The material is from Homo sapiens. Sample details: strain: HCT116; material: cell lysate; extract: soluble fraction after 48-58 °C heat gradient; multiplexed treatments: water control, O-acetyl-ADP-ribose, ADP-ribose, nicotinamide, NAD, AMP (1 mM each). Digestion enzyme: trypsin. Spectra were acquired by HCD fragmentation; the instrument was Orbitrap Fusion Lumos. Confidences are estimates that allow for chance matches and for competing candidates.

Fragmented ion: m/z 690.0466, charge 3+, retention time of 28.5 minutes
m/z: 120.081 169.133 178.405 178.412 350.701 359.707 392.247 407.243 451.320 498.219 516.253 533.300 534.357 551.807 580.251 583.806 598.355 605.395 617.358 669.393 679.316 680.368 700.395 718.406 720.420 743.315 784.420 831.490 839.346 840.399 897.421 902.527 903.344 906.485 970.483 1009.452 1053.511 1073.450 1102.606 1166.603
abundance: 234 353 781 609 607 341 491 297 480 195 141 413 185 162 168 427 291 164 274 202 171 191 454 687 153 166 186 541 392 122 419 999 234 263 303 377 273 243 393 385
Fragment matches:
b1: 392.247
y1: 451.320
PVGED internal: 498.219
y2-CH4SO: 534.357
y8-CH4SO++: 551.807
y8++: 583.806
y2: 598.355
y3-CH4SO: 605.395
b3: 617.358
y3: 669.393
b4-H2O: 700.395
b4: 718.406
y4-CH4SO: 720.420
y4: 784.420
b5: 831.490
b6: 902.527
y6-CH4SO: 906.485
y6: 970.483
y8-CH4SO: 1102.606
y8: 1166.603
Proposed sequence: [TMTpro]-SPQTLAPVGEDAM[Oxidation]K[TMTpro]
Posterior probability: 99%
Alternatives: nothing close
Modifications: a TMTpro tag on the N-terminus, oxidation on M13 and a TMTpro tag on K14 | Chemical formula: C77[13C]14H152N18[15N]4O29S | Monoisotopic mass: 2067.1167 Da | Bond coverage: 10 of 13 | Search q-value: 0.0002 | Species: Homo sapiens | Residues the ladder does not order: P2-Q3, P7-V8, G9-E10